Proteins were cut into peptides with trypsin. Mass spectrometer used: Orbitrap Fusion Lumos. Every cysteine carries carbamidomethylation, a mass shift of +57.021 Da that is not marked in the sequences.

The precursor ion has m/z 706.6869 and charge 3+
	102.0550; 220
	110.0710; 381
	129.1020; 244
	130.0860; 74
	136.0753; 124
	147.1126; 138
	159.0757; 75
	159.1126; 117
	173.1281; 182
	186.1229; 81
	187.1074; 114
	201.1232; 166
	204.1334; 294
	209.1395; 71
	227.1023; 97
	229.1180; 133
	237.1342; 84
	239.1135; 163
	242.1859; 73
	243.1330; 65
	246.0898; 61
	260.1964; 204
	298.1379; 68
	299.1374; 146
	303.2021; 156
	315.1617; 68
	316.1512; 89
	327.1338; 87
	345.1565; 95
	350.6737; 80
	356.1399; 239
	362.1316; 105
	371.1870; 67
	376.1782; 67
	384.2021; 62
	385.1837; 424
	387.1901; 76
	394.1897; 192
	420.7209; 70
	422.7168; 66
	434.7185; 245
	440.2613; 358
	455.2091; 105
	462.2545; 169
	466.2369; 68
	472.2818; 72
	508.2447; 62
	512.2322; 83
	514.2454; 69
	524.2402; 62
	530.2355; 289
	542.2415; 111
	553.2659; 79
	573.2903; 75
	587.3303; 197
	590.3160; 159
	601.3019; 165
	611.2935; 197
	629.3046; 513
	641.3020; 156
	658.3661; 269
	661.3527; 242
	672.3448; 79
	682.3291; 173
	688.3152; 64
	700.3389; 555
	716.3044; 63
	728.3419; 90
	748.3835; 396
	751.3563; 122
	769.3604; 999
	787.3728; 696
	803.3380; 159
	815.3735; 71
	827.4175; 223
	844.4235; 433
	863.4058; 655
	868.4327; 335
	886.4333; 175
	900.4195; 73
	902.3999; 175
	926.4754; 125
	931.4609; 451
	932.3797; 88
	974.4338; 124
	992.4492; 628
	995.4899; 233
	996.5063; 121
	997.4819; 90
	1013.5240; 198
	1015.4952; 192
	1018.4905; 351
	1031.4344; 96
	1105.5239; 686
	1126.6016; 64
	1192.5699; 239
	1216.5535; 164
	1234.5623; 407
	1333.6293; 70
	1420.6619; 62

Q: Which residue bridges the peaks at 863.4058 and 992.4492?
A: A residue mass of 129.0426, that of glutamate (E), matches the observed gap of 129.0434.

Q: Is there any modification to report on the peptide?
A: The answer is no.

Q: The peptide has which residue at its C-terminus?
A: Lysine [K].

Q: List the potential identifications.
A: LKTEPEEVSIEDSAQSDLK
P(correct): 99%

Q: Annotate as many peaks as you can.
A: imm E (102.0550) | y1-H2O (129.1020) | y1-NH3 (130.0860) | y1 (147.1126) | b2 (242.1859) | y2 (260.1964) | int. EVS-H2O (298.1379) | int. EVS (316.1512) | y4 (462.2545) | b4 (472.2818) | int. PEEVS (542.2415) | y10^2+ (553.2659) | y5-NH3 (573.2903) | y5 (590.3160) | y6 (661.3527) | y7 (748.3835) | y15-NH3^2+ (815.3735) | b7 (827.4175) | y8 (863.4058) | b8 (926.4754) | y9-H2O (974.4338) | y9 (992.4492) | b9-H2O (995.4899) | b9-NH3 (996.5063) | b9 (1013.5240) | y10 (1105.5239) | b10 (1126.6016) | y11 (1192.5699) | y13 (1420.6619)